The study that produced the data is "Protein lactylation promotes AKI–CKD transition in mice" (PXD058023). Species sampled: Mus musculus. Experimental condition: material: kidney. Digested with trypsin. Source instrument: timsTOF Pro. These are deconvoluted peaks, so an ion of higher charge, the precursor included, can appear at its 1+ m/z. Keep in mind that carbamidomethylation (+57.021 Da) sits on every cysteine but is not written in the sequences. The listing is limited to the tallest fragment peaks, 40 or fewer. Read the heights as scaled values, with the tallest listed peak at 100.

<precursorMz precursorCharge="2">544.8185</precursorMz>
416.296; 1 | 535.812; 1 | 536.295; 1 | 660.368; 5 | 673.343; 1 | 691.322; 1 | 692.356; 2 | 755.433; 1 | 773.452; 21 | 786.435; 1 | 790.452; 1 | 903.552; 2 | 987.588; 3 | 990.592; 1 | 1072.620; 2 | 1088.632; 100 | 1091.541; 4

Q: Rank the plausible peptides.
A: {"TK(+86.04)LDELKR": "90%"}

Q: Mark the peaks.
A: 416.296: y3 | 660.368: y5 | 773.452: y6 | 987.588: y7 | 673.343: b5 | 786.435: b6 | 755.433: y6-H2O | 535.812: precursor-H2O 2+ | 1088.632: precursor

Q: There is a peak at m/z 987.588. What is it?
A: m/z 987.588 is due to y7, that is, the last 7 residues (KLDELKR), charge 1+.

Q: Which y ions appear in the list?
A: y3, y5, y6 and y7.

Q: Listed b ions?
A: b5 and b6.

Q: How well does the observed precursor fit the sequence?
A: Against the calculated m/z of 544.8191, the error is -1.2 ppm.